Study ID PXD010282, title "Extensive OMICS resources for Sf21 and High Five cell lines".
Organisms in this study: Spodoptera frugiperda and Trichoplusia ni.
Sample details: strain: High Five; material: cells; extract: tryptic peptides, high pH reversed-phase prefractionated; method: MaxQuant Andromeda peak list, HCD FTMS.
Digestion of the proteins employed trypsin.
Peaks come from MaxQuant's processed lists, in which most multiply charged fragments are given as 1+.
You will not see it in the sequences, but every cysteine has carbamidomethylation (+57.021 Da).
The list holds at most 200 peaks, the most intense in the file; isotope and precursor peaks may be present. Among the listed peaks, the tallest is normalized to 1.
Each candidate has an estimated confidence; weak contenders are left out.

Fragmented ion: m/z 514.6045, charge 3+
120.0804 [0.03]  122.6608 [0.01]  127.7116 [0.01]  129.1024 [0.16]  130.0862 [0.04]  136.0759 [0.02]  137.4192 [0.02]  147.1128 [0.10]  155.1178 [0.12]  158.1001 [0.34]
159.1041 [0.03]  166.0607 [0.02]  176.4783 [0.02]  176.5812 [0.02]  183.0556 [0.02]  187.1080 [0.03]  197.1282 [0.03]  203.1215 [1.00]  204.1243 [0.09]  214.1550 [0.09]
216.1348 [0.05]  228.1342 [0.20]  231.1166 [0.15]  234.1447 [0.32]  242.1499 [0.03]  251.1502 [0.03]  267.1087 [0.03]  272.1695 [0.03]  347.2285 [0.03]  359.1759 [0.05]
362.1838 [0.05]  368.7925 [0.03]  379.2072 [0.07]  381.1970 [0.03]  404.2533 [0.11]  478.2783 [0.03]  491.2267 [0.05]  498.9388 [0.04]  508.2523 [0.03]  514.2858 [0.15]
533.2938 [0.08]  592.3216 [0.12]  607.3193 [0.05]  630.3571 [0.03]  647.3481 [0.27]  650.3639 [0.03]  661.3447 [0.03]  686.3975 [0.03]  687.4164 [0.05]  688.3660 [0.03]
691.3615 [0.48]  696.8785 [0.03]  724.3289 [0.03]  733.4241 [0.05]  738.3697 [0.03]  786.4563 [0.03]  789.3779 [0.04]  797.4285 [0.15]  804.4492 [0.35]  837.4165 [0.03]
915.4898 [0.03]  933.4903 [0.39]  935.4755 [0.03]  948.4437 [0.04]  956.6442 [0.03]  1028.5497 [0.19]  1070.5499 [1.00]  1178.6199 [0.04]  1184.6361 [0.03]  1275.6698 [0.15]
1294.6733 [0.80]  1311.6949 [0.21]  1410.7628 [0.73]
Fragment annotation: 147.1128 is y1 +K, 234.1447 is y2 +S, 347.2285 is y3 +I, 404.2533 is y4 +G, 533.2938 is y5 +E, 691.3615 is y7 +GT, 804.4492 is y8 +L, 933.4903 is y9 +E, 1070.5499 is y10 +H, 592.3216 is y11 2+ +I, 1311.6949 is y12 +Q, 1410.7628 is y13 +V, 231.1166 is b2 +MV, 359.1759 is b3 +Q, 738.3697 is b6 +IHE, 129.1024 is y1-H2O, 130.0862 is y1-NH3, 216.1348 is y2-H2O, 1294.6733 is y12-NH3, 647.3481 is y12-H2O 2+, 696.8785 is y13-H2O 2+, 203.1215 is a2, 214.1550 is internal-QI-CO, 228.1342 is internal-VQ, 242.1499 is internal-QI, 251.1502 is internal-IH, 267.1087 is internal-HE, 379.2072 is internal-QIH, 478.2783 is internal-VQIH, 508.2523 is internal-QIHE, 204.1243 is a2 13C
Top hit: MVQIHELGTEGISK
Assignment confidence: 0.99
PTMs: none
Calculated monoisotopic mass: 1540.7919 Da
Mass error: -0.2 ppm
Bonds covered: 12 of 13
Precursor neutral mass: 1540.792 Da
Residues whose order the peaks leave open: G8-T9